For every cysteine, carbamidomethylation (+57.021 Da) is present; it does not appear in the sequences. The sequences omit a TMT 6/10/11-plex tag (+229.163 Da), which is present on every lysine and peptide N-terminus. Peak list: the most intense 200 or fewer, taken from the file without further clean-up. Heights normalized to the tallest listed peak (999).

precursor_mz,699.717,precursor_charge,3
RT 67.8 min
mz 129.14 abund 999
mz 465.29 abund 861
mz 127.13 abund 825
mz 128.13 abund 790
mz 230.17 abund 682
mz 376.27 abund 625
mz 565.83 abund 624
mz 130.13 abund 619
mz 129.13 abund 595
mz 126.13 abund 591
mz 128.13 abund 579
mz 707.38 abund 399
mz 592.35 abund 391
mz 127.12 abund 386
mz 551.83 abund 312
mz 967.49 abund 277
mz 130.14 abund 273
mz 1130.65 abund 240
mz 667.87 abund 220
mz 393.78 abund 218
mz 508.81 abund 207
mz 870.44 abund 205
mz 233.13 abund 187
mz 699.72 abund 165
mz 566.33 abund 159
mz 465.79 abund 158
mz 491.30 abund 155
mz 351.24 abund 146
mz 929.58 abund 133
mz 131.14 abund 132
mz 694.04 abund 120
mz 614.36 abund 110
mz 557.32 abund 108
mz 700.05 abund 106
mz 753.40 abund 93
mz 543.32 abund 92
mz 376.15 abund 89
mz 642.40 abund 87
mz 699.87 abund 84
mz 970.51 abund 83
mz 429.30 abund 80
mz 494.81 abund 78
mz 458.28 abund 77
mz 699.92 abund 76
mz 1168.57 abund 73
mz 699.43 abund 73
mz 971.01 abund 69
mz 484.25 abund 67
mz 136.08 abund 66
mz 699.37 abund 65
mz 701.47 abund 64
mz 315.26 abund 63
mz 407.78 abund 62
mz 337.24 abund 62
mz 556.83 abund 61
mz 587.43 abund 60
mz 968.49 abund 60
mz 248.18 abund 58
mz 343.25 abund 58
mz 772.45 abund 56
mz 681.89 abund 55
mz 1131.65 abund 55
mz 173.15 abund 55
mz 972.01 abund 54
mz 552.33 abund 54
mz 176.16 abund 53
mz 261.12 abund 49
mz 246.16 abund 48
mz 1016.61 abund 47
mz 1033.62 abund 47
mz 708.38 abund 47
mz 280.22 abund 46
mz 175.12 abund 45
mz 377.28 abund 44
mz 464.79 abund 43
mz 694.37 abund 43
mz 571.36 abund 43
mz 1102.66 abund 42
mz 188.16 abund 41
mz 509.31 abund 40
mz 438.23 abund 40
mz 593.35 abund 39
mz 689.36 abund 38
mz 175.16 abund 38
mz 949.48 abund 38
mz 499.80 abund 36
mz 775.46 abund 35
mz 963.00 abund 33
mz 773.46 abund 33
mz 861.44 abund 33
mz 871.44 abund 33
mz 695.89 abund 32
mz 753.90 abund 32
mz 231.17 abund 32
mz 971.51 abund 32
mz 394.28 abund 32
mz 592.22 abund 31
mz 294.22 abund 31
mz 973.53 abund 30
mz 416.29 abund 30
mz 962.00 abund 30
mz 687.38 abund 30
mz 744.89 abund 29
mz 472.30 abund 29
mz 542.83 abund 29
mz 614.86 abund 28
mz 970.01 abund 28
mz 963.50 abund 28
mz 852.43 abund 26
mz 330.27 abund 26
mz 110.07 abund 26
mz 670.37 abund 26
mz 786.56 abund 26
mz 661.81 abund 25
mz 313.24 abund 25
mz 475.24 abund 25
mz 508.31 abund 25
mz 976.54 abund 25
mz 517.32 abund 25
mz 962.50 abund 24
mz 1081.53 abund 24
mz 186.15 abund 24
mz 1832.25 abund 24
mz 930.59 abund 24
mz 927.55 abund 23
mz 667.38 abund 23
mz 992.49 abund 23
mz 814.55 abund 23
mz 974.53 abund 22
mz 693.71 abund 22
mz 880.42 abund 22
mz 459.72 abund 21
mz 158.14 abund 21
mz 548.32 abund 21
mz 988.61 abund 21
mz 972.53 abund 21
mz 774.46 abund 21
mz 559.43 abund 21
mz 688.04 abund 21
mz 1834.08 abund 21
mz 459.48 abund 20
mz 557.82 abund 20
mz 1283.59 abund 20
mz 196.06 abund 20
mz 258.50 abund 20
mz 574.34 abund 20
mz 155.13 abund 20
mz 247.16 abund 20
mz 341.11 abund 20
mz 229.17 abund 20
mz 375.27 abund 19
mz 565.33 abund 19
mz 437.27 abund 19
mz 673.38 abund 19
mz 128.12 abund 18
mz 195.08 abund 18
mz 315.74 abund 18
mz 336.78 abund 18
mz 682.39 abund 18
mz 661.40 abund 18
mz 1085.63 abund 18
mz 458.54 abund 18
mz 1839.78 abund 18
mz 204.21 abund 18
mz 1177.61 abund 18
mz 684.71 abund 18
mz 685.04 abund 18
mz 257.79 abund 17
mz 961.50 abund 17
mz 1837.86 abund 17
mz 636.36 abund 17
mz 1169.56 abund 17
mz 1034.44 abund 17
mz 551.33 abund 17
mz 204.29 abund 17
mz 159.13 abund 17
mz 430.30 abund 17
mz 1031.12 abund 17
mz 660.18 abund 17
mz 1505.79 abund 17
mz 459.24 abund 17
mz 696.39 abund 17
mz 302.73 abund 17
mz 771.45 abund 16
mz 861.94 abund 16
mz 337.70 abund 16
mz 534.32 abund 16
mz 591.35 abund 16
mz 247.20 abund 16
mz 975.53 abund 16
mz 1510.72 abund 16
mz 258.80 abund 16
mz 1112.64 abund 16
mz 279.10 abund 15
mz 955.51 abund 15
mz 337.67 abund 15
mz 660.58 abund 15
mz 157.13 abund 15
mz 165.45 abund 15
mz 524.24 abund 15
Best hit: KNIDSNPYDTDK, probability 0.99
Modified residues: only the fixed ones | Molecular formula: C83[13C]12H152N19[15N]3O30 | Monoisotopic mass: 2096.1358 Da | Bond coverage: 11 of 11 | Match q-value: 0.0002 | Protein's organism: Mus musculus | Measured neutral mass: 2096.129 Da | Order taken from the database: none
Peak labels: reporter ion (126.13) | reporter ion (127.12) | reporter ion (127.13) | reporter ion (128.12) | reporter ion (128.13) | reporter ion (128.13) | reporter ion (129.13) | reporter ion (129.14) | reporter ion (130.13) | reporter ion (130.14) | reporter ion (131.14) | Y immonium (136.08) | intact tag (230.17) | intact tag 13C (231.17) | internal PY-CO (233.13) | y(2)++ (246.16) | internal PY (261.12) | internal YD (279.10) | b(1)++ (294.22) | b(2)++ (351.24) | internal PYD (376.15) | y(1) (376.27) | y(1) 13C (377.28) | b(3)++ (407.78) | b(4)++ (465.29) | b(4)++ 13C (465.79) | y(6)-H2O++ (475.24) | y(6)++ (484.25) | y(2) (491.30) | b(5)-H2O++ (499.80) | b(5)++ (508.81) | b(5)++ 13C (509.31) | b(6)-H2O++ (556.83) | b(6)-NH3++ (557.32) | b(6)-NH3++ 13C (557.82) | a(1) (559.43) | b(6)++ (565.83) | b(6)++ 13C (566.33) | y(3)-H2O (574.34) | b(1) (587.43) | internal PYDTD (592.22) | y(3) (592.35) | y(3) 13C (593.35) | b(7)++ (614.36) | b(7)++ 13C (614.86) | b(8)-NH3++ (687.38) | y(4)-H2O (689.36) | p-H2O+++ (693.71) | p-NH3+++ (694.04) | p-NH3+++ 13C (694.37) | b(8)++ (695.89) | b(8)++ 13C (696.39) | p+++ (699.72) | p+++ 13C (700.05) | b(2) (701.47) | y(4) (707.38) | y(4) 13C (708.38) | b(9)-NH3++ (744.89) | b(9)++ (753.40) | b(9)++ 13C (753.90) | a(3) (786.56) | b(3) (814.55) | y(5)-H2O (852.43) | b(11)++ (861.44) | b(11)++ 13C (861.94) | y(5) (870.44) | y(5) 13C (871.44) | b(4) (929.58) | b(4) 13C (930.59) | y(6)-H2O (949.48) | y(6) (967.49) | y(6) 13C (968.49) | b(5) (1016.61) | y(7) (1081.53) | a(6) (1102.66) | b(6)-H2O (1112.64) | b(6) (1130.65) | b(6) 13C (1131.65) | y(8) (1168.57) | y(8) 13C (1169.56) | y(9) (1283.59) | b(9) (1505.79) | y(11) (1510.72)

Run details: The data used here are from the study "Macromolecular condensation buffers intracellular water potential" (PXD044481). Taxon: Mus musculus. The protein sample was treated with trypsin for digestion. Which instrument and fragmentation? Q Exactive and HCD.